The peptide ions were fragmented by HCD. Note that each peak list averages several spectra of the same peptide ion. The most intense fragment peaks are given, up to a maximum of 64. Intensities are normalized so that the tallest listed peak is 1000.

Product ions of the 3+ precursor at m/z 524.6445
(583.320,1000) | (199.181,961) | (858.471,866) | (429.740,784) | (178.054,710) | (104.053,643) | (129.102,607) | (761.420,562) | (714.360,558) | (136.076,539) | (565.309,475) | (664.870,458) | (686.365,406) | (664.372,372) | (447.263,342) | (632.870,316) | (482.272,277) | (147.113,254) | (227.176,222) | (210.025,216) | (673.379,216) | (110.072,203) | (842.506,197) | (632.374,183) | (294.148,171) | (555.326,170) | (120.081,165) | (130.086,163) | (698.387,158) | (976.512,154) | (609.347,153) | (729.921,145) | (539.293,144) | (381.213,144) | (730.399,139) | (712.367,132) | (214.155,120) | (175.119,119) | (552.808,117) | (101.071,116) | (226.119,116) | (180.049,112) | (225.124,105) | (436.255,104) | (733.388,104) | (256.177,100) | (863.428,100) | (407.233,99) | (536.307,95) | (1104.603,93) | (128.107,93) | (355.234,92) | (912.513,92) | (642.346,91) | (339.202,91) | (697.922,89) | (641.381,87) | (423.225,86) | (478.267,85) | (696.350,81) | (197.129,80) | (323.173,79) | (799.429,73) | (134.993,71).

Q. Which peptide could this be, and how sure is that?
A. IIQLKLEQQALM(ox)K
Probability correct: 99%

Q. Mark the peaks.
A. 101.071 -> immonium Q, 104.053 -> immonium M, 129.102 -> y1-18, 130.086 -> y1-17, 147.113 -> y1, 199.181 -> a2, 227.176 -> b2, 294.148 -> y2, 355.234 -> b3, 407.233 -> y3, 478.267 -> y4, 552.808 -> y9^2+, 609.347 -> y10^2+, 641.381 -> y11-64^2+, 664.372 -> y11-18^2+, 664.870 -> y11-17^2+, 673.379 -> y11^2+, 697.922 -> y12-64^2+, 729.921 -> y12^2+, 799.429 -> y7-64, 863.428 -> y7, 912.513 -> y8-64, 976.512 -> y8, 1104.603 -> y9